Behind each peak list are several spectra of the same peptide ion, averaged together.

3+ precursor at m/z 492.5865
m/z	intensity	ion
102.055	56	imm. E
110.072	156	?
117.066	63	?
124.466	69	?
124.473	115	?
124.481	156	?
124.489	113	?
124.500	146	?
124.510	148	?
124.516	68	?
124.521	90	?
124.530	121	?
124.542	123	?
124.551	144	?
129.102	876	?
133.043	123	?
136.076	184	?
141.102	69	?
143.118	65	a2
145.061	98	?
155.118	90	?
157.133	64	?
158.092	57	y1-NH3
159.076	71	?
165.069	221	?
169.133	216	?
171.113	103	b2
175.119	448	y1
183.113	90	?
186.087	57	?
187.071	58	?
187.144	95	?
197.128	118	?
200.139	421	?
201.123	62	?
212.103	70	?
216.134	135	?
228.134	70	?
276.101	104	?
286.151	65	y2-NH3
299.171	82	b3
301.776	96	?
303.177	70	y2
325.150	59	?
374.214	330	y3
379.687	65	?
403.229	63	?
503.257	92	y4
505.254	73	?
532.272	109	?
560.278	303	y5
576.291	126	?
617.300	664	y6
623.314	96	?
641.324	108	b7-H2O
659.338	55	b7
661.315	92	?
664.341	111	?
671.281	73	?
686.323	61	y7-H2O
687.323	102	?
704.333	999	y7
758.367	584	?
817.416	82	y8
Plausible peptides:
1. LGQSATTLSGGEAQR | very high, 99%
Intensity explained: 36% | Bond coverage: 10 of 14 | Species: Escherichia coli

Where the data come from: Source organism: Escherichia coli. Precursors were fragmented using HCD.